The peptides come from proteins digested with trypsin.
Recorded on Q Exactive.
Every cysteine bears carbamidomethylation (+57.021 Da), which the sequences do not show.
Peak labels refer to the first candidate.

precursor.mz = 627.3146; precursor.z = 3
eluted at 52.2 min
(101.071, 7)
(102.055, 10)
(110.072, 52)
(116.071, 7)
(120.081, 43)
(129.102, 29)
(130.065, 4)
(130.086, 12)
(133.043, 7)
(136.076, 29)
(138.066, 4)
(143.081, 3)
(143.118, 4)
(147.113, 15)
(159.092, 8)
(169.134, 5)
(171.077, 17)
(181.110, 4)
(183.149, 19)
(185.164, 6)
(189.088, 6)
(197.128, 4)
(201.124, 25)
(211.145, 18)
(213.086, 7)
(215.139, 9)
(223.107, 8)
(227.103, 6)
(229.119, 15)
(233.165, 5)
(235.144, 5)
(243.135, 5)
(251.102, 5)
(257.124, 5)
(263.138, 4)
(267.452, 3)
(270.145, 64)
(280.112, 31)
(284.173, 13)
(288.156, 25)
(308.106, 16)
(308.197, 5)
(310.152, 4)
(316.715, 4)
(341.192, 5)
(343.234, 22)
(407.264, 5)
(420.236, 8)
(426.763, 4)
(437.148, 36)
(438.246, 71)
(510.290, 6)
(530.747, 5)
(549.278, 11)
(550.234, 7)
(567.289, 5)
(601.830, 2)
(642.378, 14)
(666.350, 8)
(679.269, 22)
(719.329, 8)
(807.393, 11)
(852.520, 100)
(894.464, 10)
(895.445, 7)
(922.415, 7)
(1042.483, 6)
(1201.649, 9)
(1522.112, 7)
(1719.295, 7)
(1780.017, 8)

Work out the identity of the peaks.
- imm(E), 102.055
- imm(H), 110.072
- imm(F), 120.081
- y1-H2O, 129.102
- y1-NH3, 130.086
- a1, 133.043
- y1, 147.113
- a2, 280.112
- y2, 284.173
- b2, 308.106
- int(PPL), 308.197
- y3, 341.192
- int(PPLV), 407.264
- y4-H2O, 420.236
- b3, 437.148
- y4, 438.246
- y5-H2O, 549.278
- b4, 550.234
- y5, 567.289
- y6, 666.350
- b5, 679.269
- y8, 894.464
- y11, 1201.649

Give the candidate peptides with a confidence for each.
1. CFELEPPLVEVEPGHK | 0.99

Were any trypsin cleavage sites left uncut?
No missed sites.

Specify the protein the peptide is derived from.
Oligopeptide/dipeptide ABC transporter ATP-binding protein (TPE_2511, S6A1Y3, Treponema pedis), residues 302 to 317.

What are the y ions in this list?
y1, y2, y3, y4, y5, y6, y8 and y11.